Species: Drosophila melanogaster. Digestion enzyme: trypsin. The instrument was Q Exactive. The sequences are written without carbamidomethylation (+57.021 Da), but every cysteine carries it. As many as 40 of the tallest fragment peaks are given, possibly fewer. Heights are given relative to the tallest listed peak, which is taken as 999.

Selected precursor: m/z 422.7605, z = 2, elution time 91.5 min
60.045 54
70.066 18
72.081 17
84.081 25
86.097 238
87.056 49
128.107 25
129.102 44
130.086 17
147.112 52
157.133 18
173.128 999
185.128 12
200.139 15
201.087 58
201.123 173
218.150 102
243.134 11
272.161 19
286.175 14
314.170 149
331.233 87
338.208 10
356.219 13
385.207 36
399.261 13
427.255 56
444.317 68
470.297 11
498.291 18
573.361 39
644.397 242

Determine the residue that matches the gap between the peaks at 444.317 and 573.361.
The gap amounts to 129.044; the matching residue is glutamate (E) at residue mass 129.043.

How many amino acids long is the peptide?
Its length is 8 residues.

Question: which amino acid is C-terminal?
K, that is, lysine.

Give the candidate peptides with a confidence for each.
1. SLAEILAK, very likely

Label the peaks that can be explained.
a1+: 60.05
immonium K-NH3: 84.08
immonium L/I: 86.10
y1-H2O+: 129.10
y1-NH3+: 130.09
y1+: 147.11
int. LA-CO: 157.13
a2+: 173.13
int. LA: 185.13
y2-H2O+: 200.14
int. AE: 201.09
b2+: 201.12
y2+: 218.15
int. EI: 243.13
b3+: 272.16
int. LAE: 314.17
y3+: 331.23
int. EIL-H2O: 338.21
int. EIL: 356.22
int. LAEI: 427.26
y4+: 444.32
y5+: 573.36
y6+: 644.40

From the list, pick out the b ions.
b2 and b3.